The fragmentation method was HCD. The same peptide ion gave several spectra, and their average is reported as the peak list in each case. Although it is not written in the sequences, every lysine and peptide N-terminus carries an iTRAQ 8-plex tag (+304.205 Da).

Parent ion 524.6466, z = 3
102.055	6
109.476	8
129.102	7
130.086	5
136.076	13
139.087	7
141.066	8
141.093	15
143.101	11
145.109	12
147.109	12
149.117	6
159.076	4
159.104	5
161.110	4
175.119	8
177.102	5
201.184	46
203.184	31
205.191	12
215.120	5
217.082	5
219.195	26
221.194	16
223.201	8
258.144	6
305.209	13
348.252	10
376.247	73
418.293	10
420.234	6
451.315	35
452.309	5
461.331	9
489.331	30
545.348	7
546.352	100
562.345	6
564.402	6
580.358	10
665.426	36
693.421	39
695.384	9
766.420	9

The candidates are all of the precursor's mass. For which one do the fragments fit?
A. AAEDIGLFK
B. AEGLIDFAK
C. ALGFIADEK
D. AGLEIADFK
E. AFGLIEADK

Which one? C, ALGFIADEK. Count the b and y ions that match: 2 for A, 2 for B, 8 for C, 3 for D and 5 for E.

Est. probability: 0.99
Ions assigned:
546.352,b3
376.247,b1
693.421,b4
665.426,a4
451.315,y1
489.331,b2
305.209,intact tag
348.252,a1
580.358,y2
766.420,y4
695.384,y3
102.055,immonium E
562.345,y2-18